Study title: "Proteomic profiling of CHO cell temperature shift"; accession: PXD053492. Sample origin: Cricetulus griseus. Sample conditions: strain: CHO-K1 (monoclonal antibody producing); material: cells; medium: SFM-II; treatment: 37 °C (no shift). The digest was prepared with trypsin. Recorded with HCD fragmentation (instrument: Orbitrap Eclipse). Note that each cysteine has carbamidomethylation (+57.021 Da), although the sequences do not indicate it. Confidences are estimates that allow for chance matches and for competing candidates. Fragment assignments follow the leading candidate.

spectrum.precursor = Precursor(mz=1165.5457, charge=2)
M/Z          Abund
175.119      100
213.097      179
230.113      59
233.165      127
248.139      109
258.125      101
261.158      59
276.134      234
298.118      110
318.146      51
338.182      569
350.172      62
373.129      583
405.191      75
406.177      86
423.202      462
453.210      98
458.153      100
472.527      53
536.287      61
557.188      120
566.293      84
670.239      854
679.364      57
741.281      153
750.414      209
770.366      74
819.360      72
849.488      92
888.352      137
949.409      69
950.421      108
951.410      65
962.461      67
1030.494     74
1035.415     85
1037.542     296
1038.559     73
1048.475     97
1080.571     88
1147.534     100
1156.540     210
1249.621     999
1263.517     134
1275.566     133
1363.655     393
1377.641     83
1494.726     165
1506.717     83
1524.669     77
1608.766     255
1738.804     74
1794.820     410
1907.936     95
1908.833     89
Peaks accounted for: {"175.119": "y1", "338.182": "y2", "453.210": "y3", "566.293": "y4", "750.414": "y6", "849.488": "y7", "1037.542": "y9", "1249.621": "y11", "1363.655": "y12", "1494.726": "y13", "1608.766": "y14", "1794.820": "y16", "276.134": "b2", "423.202": "b3", "536.287": "b4", "258.125": "b2-H2O", "405.191": "b3-H2O", "406.177": "b3-NH3", "819.360": "b7-NH3", "950.421": "b8-NH3", "248.139": "a2", "1156.540": "p-H2O^2", "233.165": "int FI-CO", "261.158": "int FI"}
Match: QFFIGENMNPDGMVALLDYR [99%]
PTMs: none
Calculated monoisotopic mass: 2329.0871 Da
Error: -4.4 ppm
Matched intensity: 57%
Backbone bonds with an ion: 14 of 19
Cleavage: one end was not made by the enzyme
Order not fixed by the main ion series: Q1-F2, G5-E6, P10-D11, G12-M13, A15-L16